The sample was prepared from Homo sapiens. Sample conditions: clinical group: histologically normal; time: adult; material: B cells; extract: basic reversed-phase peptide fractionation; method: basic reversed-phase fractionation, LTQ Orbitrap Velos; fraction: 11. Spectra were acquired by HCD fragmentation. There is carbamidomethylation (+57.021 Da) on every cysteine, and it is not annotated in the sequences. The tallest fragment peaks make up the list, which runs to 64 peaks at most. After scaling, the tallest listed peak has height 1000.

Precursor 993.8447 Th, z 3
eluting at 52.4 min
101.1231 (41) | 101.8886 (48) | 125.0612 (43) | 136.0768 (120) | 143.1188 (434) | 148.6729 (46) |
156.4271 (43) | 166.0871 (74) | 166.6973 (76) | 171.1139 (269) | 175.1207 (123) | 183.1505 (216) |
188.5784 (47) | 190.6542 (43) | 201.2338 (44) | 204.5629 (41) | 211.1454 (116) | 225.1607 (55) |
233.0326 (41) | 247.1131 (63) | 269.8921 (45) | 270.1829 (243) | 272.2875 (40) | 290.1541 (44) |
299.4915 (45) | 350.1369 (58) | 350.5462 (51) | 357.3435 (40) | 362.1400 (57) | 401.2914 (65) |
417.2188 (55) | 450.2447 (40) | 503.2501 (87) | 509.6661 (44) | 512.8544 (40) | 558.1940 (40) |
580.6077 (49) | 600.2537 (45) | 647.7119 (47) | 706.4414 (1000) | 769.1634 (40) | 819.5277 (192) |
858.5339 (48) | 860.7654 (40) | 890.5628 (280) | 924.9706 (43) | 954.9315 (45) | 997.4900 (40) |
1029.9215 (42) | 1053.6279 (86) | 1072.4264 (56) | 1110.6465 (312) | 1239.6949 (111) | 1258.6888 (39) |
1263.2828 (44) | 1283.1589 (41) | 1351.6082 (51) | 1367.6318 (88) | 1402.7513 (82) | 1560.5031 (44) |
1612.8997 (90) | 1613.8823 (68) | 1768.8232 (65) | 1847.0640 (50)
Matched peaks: 136.0768 = immonium Y | 175.1207 = y1 | 183.1505 = PI-CO internal | 211.1454 = PI internal | 350.1369 = YEG internal | 401.2914 = y3 | 503.2501 = PIYE internal | 706.4414 = y6 | 819.5277 = y7 | 890.5628 = y8 | 1053.6279 = y9 | 1110.6465 = y10 | 1239.6949 = y11 | 1402.7513 = y12 | 1612.8997 = y14
ID: (+43.01)-IVMDSGDGVTHIVPIYEGYALPHAILR
ID confidence: 0.90
Other possibilities: none in contention
Modified residues: carbamylation on the N-terminus | Elemental formula: C135H211N35O39S | Calculated monoisotopic mass: 2978.5324 Da | Protein: Beta-actin-like protein 2 (ACTBL2, Q562R1) | Organism: Homo sapiens | Residues whose order the peaks leave open: I1-V13, P14-I15, P22-A24